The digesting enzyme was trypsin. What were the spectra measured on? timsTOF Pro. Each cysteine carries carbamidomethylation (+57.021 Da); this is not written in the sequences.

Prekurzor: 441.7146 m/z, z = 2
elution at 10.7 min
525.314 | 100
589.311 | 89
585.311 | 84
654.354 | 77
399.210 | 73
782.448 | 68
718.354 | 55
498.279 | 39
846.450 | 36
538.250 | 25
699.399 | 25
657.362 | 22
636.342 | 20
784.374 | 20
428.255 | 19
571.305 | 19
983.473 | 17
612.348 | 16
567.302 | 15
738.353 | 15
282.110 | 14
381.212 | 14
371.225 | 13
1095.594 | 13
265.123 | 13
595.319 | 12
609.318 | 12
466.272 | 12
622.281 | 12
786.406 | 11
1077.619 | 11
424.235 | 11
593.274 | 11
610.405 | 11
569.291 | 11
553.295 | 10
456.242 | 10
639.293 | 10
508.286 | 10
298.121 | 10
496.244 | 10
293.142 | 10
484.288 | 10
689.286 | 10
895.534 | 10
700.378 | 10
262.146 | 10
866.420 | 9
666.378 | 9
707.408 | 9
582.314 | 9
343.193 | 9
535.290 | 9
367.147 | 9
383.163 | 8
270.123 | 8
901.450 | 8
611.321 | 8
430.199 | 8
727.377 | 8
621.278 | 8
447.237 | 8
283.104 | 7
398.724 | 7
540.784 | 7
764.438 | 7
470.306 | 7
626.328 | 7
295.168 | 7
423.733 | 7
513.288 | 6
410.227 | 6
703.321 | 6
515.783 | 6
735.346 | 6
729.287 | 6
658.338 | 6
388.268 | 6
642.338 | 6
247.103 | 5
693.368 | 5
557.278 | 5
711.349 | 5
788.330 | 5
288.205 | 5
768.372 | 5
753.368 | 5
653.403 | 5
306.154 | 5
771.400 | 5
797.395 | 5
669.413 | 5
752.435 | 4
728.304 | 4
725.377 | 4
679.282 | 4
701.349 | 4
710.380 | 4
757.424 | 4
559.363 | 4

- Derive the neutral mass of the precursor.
  The value is 881.415 Da, the product of (m/z − 1.00728) and 2.

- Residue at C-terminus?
  Arginine, symbol R.

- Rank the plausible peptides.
  1. [Gln->pyro-Glu]-QWSVHSR (prob. 0.99)

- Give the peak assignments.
  y3 +HSR (399.210) | y4 +V (498.279) | y5 +S (585.311) | b2 +[Gln->pyro-Glu]-QW (298.121) | b5 +SVH (621.278) | y5-H2O (567.302) | a2 (270.123)

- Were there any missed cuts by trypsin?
  The peptide contains none.

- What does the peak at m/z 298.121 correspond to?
  The peak at m/z 298.121 belongs to b2, i.e. the first 2 residues (QW), charge 1+.

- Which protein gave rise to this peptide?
  Dual specificity calcium/calmodulin-dependent 3',5'-cyclic nucleotide phosphodiesterase 1B (Pde1b, Q01065), residues 376 to 382.

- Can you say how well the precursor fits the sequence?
  The theoretical m/z is 441.7145, which gives an error of +0.3 ppm.